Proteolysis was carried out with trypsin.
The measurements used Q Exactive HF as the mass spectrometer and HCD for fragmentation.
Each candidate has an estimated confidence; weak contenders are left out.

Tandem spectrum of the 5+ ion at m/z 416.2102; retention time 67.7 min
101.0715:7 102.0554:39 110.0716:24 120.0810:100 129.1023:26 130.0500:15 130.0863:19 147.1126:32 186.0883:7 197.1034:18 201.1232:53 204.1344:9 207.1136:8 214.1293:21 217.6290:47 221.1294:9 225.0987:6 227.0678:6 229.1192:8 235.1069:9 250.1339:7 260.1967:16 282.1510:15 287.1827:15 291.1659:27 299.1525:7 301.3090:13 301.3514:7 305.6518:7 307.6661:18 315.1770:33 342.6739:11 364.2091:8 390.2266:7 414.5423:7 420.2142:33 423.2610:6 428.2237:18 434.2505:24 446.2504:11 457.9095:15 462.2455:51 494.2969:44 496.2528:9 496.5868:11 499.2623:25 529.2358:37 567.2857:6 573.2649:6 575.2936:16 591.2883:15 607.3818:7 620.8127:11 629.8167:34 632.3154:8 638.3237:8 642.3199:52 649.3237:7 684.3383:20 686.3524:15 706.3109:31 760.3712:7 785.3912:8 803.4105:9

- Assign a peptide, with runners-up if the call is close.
  GRTFEDIARAFEGQAHSGK, very strong

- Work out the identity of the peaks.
  101.0715 [imm(Q)], 102.0554 [imm(E)], 110.0716 [imm(H)], 120.0810 [imm(F)], 129.1023 [y1-18], 130.0863 [y1-17], 147.1126 [y1], 186.0883 [int. GQ], 197.1034 [b2-17], 201.1232 [int. DI-28], 204.1344 [y2], 214.1293 [b2], 225.0987 [int. HS], 229.1192 [int. DI], 250.1339 [y5(2+)], 287.1827 [a3], 291.1659 [y3], 305.6518 [y6-17(2+)], 315.1770 [b3], 342.6739 [y7(2+)], 420.2142 [y12(3+)], 428.2237 [y4], 434.2505 [a4], 446.2504 [int. ARAF], 457.9095 [y13(3+)], 462.2455 [b4], 496.2528 [y14(3+)], 496.5868 [y14(3+) M+1], 499.2623 [y5], 591.2883 [b5], 620.8127 [y12-18(2+)], 629.8167 [y12(2+)], 684.3383 [y7], 686.3524 [y13(2+)], 706.3109 [b6]

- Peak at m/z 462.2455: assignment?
  The annotation at m/z 462.2455 is b4, which stands for the first 4 residues (GRTF), charge 1+.

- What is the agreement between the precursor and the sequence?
  The m/z should be 416.2100 in theory, so the error is +0.4 ppm.

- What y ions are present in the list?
  y1, y2, y3, y4, y5, y7, y12, y13 and y14.

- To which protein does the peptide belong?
  Solute carrier family 2, facilitated glucose transporter member 3 (Slc2a3, P32037), residues 455 to 473.